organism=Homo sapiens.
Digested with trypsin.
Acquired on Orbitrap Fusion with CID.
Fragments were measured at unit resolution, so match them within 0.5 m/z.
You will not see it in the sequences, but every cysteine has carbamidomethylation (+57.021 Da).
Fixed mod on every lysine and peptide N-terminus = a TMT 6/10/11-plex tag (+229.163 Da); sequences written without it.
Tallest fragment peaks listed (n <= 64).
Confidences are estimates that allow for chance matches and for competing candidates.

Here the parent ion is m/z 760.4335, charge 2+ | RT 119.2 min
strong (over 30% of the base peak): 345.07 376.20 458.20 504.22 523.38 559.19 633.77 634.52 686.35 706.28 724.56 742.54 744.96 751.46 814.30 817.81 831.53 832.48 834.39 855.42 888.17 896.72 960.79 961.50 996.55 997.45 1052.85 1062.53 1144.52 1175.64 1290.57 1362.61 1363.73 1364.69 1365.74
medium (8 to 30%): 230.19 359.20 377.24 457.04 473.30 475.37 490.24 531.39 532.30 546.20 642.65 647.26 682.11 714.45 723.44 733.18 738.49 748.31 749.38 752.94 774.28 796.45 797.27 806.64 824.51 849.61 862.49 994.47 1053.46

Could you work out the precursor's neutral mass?
Neutral mass: 1518.852 Da; formula: (m/z − 1.00728) × 2.

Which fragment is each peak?
y1 at 376.20, y2 at 523.38, y3 at 686.35, y4 at 814.30, y5 at 961.50, y6 at 1062.53, y7 at 1175.64, b1 at 345.07, b2 at 458.20, b3 at 559.19, b4 at 706.28, b5 at 834.39, b7 at 1144.52, y1-NH3 at 359.20, a3 at 531.39, precursor-H2O 2+ at 751.46, y1 isotope at 377.24

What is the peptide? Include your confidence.
DITFQYFK
ID confidence: very high
Other possibilities: -

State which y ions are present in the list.
y1, y2, y3, y4, y5, y6 and y7.

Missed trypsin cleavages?
No missed sites.

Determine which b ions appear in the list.
b1, b2, b3, b4, b5 and b7.

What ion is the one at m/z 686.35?
m/z 686.35 is due to y3, that is, the last 3 residues (YFK), charge 1+.